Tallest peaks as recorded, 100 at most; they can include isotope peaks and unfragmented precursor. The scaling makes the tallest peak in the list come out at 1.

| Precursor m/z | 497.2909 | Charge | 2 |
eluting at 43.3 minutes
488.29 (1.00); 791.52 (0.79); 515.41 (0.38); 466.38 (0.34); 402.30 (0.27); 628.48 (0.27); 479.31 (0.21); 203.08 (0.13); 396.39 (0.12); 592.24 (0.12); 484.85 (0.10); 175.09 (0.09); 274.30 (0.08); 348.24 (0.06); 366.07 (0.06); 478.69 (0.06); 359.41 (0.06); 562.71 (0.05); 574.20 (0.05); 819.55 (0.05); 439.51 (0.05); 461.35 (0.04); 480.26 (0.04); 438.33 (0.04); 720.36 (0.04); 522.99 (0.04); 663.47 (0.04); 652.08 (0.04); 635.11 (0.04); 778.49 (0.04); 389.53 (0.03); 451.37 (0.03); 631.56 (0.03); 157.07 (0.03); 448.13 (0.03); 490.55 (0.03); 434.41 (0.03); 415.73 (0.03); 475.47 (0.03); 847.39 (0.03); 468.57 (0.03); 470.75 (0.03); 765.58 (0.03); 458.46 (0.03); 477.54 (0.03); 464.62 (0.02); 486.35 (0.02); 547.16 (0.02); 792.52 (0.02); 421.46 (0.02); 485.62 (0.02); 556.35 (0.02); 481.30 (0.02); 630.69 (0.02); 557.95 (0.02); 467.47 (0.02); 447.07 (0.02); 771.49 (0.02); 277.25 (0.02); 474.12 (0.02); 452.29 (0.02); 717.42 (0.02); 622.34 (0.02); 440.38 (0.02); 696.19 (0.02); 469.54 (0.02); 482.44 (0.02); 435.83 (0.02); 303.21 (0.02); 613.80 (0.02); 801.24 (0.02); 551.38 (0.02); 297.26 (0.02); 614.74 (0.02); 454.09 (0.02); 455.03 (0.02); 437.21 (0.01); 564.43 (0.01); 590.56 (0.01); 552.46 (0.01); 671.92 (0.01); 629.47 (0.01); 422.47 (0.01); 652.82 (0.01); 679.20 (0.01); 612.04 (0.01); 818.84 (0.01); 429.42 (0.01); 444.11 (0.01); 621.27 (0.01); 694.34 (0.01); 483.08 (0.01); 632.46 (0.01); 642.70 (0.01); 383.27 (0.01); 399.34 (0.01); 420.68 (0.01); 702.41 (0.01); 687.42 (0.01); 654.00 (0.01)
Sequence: TTYLIQVR
Match probability: 0.99
Mods: none; Elemental formula: C45H76N12O13; Theoretical neutral mass: 992.5655 Da; Precursor error: +1.8 ppm; Backbone bonds with an ion: 6 of 7; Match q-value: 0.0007; Measured neutral mass: 992.567 Da; Order not fixed by the main ion series: none
Marked peaks: 274.30: y2+, 402.30: y3+, 515.41: y4+, 628.48: y5+, 791.52: y6+, 396.39: y6++, 203.08: b2+, 366.07: b3+, 479.31: b4+, 592.24: b5+, 720.36: b6+, 819.55: b7+, 157.07: y1-H2O+, 348.24: b3-H2O+, 461.35: b4-H2O+, 175.09: y1+ or a2+, 488.29: prec-H2O++, 480.26: b4+ isotope, 629.47: y5+ isotope, 792.52: y6+ isotope

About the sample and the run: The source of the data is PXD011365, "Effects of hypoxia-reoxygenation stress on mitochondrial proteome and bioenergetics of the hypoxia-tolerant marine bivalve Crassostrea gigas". Organism: Magallana gigas. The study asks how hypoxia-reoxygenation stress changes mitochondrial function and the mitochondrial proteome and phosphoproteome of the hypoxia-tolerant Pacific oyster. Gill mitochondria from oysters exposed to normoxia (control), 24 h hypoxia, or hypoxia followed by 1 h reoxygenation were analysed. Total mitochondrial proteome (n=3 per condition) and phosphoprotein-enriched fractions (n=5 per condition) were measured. Experimental condition: material: gill mitochondria. The proteins were cleaved with trypsin. The peptide ions were fragmented by CID. Fragment tolerance: 0.5 m/z.